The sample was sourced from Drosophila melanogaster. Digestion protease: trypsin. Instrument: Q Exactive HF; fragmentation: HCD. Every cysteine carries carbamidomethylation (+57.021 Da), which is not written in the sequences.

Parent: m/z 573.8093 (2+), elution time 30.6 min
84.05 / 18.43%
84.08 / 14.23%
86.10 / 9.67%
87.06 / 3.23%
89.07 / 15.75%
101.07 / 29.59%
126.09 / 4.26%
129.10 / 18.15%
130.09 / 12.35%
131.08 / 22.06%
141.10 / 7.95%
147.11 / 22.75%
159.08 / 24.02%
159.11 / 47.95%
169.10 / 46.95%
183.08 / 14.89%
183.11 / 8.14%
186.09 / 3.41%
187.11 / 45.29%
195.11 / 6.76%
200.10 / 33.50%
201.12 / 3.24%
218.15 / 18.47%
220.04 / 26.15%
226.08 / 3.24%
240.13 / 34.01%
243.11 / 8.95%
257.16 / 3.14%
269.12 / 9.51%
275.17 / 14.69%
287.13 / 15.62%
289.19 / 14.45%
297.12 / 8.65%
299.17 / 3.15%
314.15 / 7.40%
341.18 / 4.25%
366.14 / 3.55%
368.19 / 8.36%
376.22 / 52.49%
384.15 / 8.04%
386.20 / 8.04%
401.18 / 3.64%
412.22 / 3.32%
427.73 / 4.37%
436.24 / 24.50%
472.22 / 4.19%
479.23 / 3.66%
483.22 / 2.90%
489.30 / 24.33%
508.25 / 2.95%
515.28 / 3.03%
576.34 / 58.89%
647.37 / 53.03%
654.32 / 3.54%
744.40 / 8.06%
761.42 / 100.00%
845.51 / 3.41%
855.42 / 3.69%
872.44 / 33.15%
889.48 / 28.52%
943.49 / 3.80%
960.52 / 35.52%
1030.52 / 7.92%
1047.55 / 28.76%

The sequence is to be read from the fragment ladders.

From precursor m/z 573.8093 and charge 2+, the neutral mass comes to 1145.604 Da.

y ions, from the C-terminus, starting at water plus a proton (19.018):
y1 147.11: +128.09 = K
y2 218.15: +71.04 = A
y3 289.19: +71.04 = A
y4 376.22: +87.03 = S
y5 489.30: +113.08 = L/I
y6 576.34: +87.04 = S
y7 647.37: +71.03 = A
y8 761.42: +114.05 = N
y9 889.48: +128.06 = Q
y10 960.52: +71.04 = A
y11 1047.55: +87.03 = S
The last y ion falls 99.06 short of MH+, which corresponds to V

b series read N-terminus first; origin at a proton (1.007):
b2 187.11: +186.10 = possibly S + V
b4 386.20: +199.09 = possibly A + Q

The sequence assigned to this spectrum is VSAQNASISAAK, and its computed mass is 1145.604 Da. The ladders do not distinguish L from I.

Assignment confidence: 99%
Peak identities: 147.11 y1 | 218.15 y2 | 289.19 y3 | 376.22 y4 | 489.30 y5 | 576.34 y6 | 647.37 y7 | 761.42 y8 | 889.48 y9 | 960.52 y10 | 1047.55 y11 | 187.11 b2 | 386.20 b4 | 129.10 y1-H2O | 130.09 y1-NH3 | 201.12 y2-NH3 | 872.44 y9-NH3 | 436.24 y9-H2O^2 | 943.49 y10-NH3 | 1030.52 y11-NH3 | 169.10 b2-H2O | 240.13 b3-H2O | 368.19 b4-H2O | 483.22 b5-NH3 | 159.11 a2 | 131.08 int. SA-CO | 159.08 int. SA | 186.09 int. NA | 200.10 int. AQ | 243.11 int. QN | 269.12 int. SAQ-H2O | 287.13 int. SAQ | 314.15 int. AQN | 401.18 int. SAQN | 84.05 Q-NH3 immonium | 84.08 K-NH3 immonium | 86.10 L/I immonium | 87.06 N immonium | 101.07 Q immonium